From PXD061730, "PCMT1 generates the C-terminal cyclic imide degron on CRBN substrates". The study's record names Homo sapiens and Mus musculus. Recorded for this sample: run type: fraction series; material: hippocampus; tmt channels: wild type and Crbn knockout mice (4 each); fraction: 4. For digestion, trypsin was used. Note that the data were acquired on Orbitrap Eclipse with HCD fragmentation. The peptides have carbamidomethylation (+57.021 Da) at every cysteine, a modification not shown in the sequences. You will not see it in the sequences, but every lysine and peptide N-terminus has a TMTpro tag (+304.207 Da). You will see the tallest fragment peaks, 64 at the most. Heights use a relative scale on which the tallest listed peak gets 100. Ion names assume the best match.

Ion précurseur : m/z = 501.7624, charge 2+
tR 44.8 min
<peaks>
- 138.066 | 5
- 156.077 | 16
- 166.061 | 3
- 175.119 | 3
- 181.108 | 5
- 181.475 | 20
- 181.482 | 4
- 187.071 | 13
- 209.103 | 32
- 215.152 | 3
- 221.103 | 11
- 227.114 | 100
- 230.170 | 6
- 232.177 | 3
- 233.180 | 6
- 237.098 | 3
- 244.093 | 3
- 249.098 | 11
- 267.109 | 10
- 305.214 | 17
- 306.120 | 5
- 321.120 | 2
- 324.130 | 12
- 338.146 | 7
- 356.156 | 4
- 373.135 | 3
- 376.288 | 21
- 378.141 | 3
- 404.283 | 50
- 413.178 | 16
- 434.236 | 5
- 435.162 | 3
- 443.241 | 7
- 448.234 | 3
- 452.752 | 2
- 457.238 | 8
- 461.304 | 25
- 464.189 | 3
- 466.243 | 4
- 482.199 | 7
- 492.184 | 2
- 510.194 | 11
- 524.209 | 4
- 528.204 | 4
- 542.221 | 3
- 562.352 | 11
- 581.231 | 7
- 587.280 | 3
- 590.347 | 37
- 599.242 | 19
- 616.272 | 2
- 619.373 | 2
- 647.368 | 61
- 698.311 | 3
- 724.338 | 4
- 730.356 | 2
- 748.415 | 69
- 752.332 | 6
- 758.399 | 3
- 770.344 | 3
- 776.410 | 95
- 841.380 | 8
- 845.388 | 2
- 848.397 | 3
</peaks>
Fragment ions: 227.114: y2 +HA, 356.156: y3 +E, 413.178: y4 +G, 542.221: y5 +E, 599.242: y6 +G, 404.283: b1 +V, 461.304: b2 +G, 590.347: b3 +E, 647.368: b4 +G, 776.410: b5 +E, 457.238: b6 2+ +H, 209.103: y2-H2O, 338.146: y3-H2O, 524.209: y5-H2O, 581.231: y6-H2O, 758.399: b5-H2O, 448.234: b6-H2O 2+, 376.288: a1, 562.352: a3, 619.373: a4, 748.415: a5, 187.071: int. GE, 244.093: int. GEG, 249.098: int. EH-H2O, 267.109: int. EH, 306.120: int. GEH-H2O, 324.130: int. GEH, 373.135: int. GEGE, 305.214: tag ion
Proposed peptides:
1. VGEGEHA (0.99)
Molecular formula: C36[13C]7H68N10[15N]2O15; Share of listed intensity explained: 79%; Bonds covered: 6 of 6; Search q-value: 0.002; Organism: Mus musculus; Cleavage: one end was not made by the enzyme